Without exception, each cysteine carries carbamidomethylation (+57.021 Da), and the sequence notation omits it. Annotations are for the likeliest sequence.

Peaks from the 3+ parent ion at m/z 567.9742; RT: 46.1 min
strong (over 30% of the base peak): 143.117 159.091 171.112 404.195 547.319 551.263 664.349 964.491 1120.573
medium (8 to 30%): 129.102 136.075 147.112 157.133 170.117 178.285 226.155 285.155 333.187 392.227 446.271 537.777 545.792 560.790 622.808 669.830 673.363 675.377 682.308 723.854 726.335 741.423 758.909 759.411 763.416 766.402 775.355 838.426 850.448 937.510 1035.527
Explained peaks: 333.187 [y3 +TGR] | 446.271 [y4 +I] | 547.319 [y5 +T] | 675.377 [y6 +Q] | 1120.573 [y11] | 560.790 [y11++] | 673.363 [y13++ +PK] | 766.402 [y14++ +W] | 171.112 [b2 +AV] | 143.117 [a2] | 136.075 [immonium Y] | 159.091 [immonium W]
Rank 1: AVWPKPAGGYQTITGR
Certainty: near certain, 99%
Molecular formula: C78H120N22O21
Calculated mass: 1700.8998 Da
Error: +0.5 ppm
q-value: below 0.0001
Source protein: E3 ubiquitin-protein ligase Praja-2 (PJA2, O43164)
Stretches of unproven order: A1-V2, P4-K5, P6-Y10, T14-R16

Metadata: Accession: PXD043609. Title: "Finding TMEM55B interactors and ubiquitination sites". Sample source (organism): Homo sapiens. The study asks how the lysosomal protein TMEM55B coordinates cellular responses to oxidative stress. GFP-tagged TMEM55B (wild type or the PPXY-motif mutant P66A) was immunoprecipitated from U2OS cells treated with or without sodium arsenite, and the interactors and ubiquitination sites of TMEM55B were identified by mass spectrometry. Sample conditions: strain: U2OS; material: cells; genotype: overexpression of TMEM55B-GFP; extract: GFP immunoprecipitation, gel bands. Proteolytic enzyme: trypsin. MS2 spectra: HCD, acquired on Orbitrap Fusion Lumos.